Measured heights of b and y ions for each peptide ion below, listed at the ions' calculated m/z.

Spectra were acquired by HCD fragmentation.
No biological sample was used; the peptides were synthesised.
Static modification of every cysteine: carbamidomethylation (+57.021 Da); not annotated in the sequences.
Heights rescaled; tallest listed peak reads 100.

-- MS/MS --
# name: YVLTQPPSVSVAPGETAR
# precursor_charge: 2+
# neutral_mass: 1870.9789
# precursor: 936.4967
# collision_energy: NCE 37
peak_mz,RelativeIntensity,ion
175.1190,12,y1
263.1390,55,b2
347.2037,7,y3
376.2231,5,b3
477.2708,5,b4
630.3206,23,y6
634.3357,26,y13(2+)
701.3577,21,y7
800.4261,10,y8
887.4581,25,y9
986.5266,7,y10
1073.5586,16,y11
1170.6113,28,y12
1171.6357,12,b11
1267.6641,100,y13

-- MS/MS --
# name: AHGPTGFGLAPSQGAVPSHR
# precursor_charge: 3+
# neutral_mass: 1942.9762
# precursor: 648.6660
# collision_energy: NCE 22
peak_mz,RelativeIntensity,ion
209.1033,16,b2
248.6350,8,y4(2+)
266.1248,3,b3
298.1692,2,y5(2+)
362.1985,3,y7(2+)
419.7140,13,b9(2+)
426.2278,3,y8(2+)
455.2325,8,b10(2+)
496.2627,46,y4
503.7589,3,b11(2+)
518.2701,100,y10(2+)
547.2749,2,b12(2+)
553.7887,14,y11(2+)
595.3311,9,y5
611.3042,5,b13(2+)
639.8149,17,b14(2+)
666.3682,6,y6
668.3151,2,b7
675.3335,24,b15(2+)
723.3896,26,y7
724.8677,20,b16(2+)
725.3365,10,b8
838.4206,21,b9
839.9366,10,y17(2+)
851.4482,3,y8
868.4474,45,y18(2+)
909.4577,66,b10
938.4802,5,y9
1035.5330,29,y10
1093.5425,5,b12
1349.6597,2,b15
1448.7281,2,b16

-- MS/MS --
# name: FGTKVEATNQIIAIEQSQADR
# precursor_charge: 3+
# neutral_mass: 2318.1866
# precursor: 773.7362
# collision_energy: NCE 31
peak_mz,RelativeIntensity,ion
175.1190,28,y1
205.0972,8,b2
290.1459,9,y2
306.1448,3,b3
361.1830,15,y3
417.7214,2,b8(2+)
434.2398,5,b4
473.7331,5,y8(2+)
474.7429,24,b9(2+)
489.2416,18,y4
533.3082,9,b5
538.7722,98,b10(2+)
565.7936,6,y10(2+)
576.2736,44,y5
595.3142,34,b11(2+)
651.8563,11,b12(2+)
662.3508,14,b6
704.3322,53,y6
733.3879,18,b7
833.3748,87,y7
946.4589,75,y8
948.4785,23,b9
1017.4960,100,y9
1076.5371,51,b10
1130.5801,83,y10
1189.6212,20,b11
1243.6641,10,y11
1302.7052,4,b12
1373.7423,5,b13

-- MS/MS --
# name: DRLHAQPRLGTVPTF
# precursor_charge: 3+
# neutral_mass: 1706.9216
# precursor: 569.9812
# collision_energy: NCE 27
peak_mz,RelativeIntensity,ion
166.0863,20,y1
267.1339,3,y2
361.1906,1,b6(2+)
364.1867,20,y3
385.2194,1,b3
463.2551,1,y4
487.7676,2,b8(2+)
522.2783,1,b4
544.3096,1,b9(2+)
558.3140,1,y10(2+)
564.3028,14,y5
623.3442,6,b11(2+)
672.8784,100,b12(2+)
721.4048,1,b13(2+)
771.9286,24,b14(2+)
796.9547,1,y14(2+)
987.5622,1,y9

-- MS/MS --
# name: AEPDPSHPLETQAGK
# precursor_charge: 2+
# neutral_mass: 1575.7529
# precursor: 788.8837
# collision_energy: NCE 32
peak_mz,RelativeIntensity,ion
147.1128,14,y1
201.0870,20,b2
204.1343,20,y2
275.1714,19,y3
403.2299,7,y4
490.7616,14,y9(2+)
504.2776,11,y5
582.8040,75,y11(2+)
633.3203,10,y6
640.3175,10,y12(2+)
688.8439,57,y13(2+)
734.3104,6,b7
746.4043,6,y7
843.4570,100,y8
980.5160,8,y9
1067.5480,6,y10
1164.6007,24,y11
1174.5375,5,b11
1302.5961,2,b12
1376.6804,10,y13

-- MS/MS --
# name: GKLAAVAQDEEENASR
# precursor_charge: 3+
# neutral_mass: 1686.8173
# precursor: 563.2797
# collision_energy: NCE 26
peak_mz,RelativeIntensity,ion
175.1190,7,y1
186.1237,13,b2
224.1192,1,y4(2+)
262.1510,26,y2
270.6788,1,b6(2+)
288.6404,3,y5(2+)
299.2078,3,b3
306.1974,12,b7(2+)
333.1881,24,y3
353.1617,4,y6(2+)
370.2449,21,b4
417.6830,4,y7(2+)
427.7402,4,b9(2+)
441.2820,30,b5
447.2310,55,y4
475.1965,5,y8(2+)
492.2614,4,b10(2+)
539.2258,18,y9(2+)
540.3504,100,b6
556.7828,4,b11(2+)
574.7444,26,y10(2+)
576.2736,81,y5
611.3875,44,b7
621.3041,1,b12(2+)
624.2786,4,y11(2+)
659.7971,4,y12(2+)
678.3255,1,b13(2+)
705.3162,91,y6
713.8441,1,b14(2+)
739.4461,16,b8
751.8577,1,y14(2+)
834.3588,38,y7
854.4730,21,b9
949.3857,74,y8
983.5156,15,b10
1077.4443,8,y9
1112.5582,8,b11
1148.4814,5,y10
1241.6008,2,b12

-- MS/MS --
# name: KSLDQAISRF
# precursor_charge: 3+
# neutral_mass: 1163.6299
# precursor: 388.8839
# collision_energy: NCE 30
peak_mz,RelativeIntensity,ion
166.0863,25,y1
261.6554,8,y4(2+)
322.1874,8,y2
329.2183,6,b3
409.2194,100,y3
444.2453,19,b4
522.3035,72,y4
572.3038,9,b5
593.3406,20,y5
643.3409,9,b6
721.3992,5,y6

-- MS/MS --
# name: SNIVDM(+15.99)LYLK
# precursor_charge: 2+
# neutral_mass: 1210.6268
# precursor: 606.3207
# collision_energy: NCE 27
peak_mz,RelativeIntensity,ion
147.1128,8,y1
202.0822,100,b2
260.1969,8,y2
315.1663,33,b3
414.2347,4,b4
423.2602,8,y3
449.2411,2,y7(2+)
505.7832,5,y8(2+)
529.2617,1,b5
536.3442,4,y4
562.8046,1,y9(2+)
676.2971,1,b6
683.3796,9,y5
789.3811,1,b7
798.4066,60,y6
897.4750,74,y7
952.4445,1,b8
1010.5591,22,y8
1065.5286,1,b9

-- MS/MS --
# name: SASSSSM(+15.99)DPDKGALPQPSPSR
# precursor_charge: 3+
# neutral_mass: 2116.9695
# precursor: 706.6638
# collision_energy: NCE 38
peak_mz,RelativeIntensity,ion
159.0764,30,b2
175.1190,12,y1
246.1084,6,b3
359.2037,7,y3
384.7036,12,y7(2+)
543.2885,100,y5
569.3224,6,y11(2+)
675.3622,16,y13(2+)
768.3999,99,y7
769.2668,4,b8
881.4839,10,y8
936.9415,6,y18(2+)
952.5211,6,y9
980.4575,5,y19(2+)
1009.5425,24,y10
1137.6375,7,y11
1237.5001,6,b13
1349.7172,9,y13

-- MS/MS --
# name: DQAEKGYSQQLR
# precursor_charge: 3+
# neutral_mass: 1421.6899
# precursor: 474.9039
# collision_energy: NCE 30
peak_mz,RelativeIntensity,ion
175.1190,16,y1
244.0928,46,b2
272.6637,2,y4(2+)
288.2030,17,y2
315.1299,4,b3
316.1797,5,y5(2+)
397.7114,1,y6(2+)
416.2616,43,y3
444.1725,1,b4
490.2696,64,y8(2+)
544.3202,28,y4
554.7909,25,y9(2+)
590.3094,100,y10(2+)
629.2889,4,b6
631.3522,46,y5
792.3522,2,b7
794.4155,17,y6
851.4370,73,y7
979.5320,12,y8

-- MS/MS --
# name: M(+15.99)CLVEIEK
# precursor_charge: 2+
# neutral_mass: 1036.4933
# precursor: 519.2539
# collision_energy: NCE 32
peak_mz,RelativeIntensity,ion
147.1128,34,y1
276.1554,31,y2
308.0733,50,b2
389.2395,33,y3
421.1574,43,b3
445.7362,3,y7(2+)
518.2820,50,y4
520.2258,11,b4
617.3505,100,y5
649.2684,12,b5
730.4345,79,y6
762.3525,2,b6
890.4652,30,y7